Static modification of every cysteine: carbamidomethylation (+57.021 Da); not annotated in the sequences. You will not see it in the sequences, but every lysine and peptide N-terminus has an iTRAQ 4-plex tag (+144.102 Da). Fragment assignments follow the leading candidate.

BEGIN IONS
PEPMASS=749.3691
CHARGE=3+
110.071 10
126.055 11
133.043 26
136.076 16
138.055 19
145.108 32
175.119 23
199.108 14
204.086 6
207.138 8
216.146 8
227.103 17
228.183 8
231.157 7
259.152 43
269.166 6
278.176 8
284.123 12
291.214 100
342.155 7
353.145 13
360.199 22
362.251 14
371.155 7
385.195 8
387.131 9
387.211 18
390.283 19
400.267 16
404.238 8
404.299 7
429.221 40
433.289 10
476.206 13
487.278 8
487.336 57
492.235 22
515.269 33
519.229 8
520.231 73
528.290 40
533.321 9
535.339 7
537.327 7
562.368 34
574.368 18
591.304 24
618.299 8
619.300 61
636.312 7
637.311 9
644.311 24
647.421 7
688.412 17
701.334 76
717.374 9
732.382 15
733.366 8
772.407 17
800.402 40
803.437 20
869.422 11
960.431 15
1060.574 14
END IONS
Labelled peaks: 133.043: Imm-C(cam), 145.108: whole tag, 231.157: a1, 259.152: b1, 284.123: int. PEG, 291.214: y1, 371.155: int. PEGS, 387.131: int. CPE, 387.211: b2, 390.283: y2, 487.278: a3, 487.336: y3, 515.269: b3, 574.368: y4, 644.311: b4, 688.412: y5, 701.334: b5, 772.407: a6, 800.402: b6, 803.437: y6, 960.431: b7, 1060.574: y9
Rank 1: NQQEGVCPEGSIDNSPVK
ID confidence: high
Modified residues: only the fixed ones
Matched intensity: 48%
Backbone bonds with an ion: 14 of 17
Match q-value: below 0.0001
From protein: Serotransferrin (Tf, Q921I1)
Position in protein: 344-361
Species: Mus musculus
Measured neutral mass: 2245.085 Da
Residues whose order the peaks leave open: P8-E9, G10-I12

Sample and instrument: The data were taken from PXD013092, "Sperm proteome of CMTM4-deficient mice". Source species: Mus musculus. The sample: material: sperm; itraq mix: Cmtm4 knockout and wild type. The proteins underwent trypsin digestion. Spectra were acquired on Q Exactive.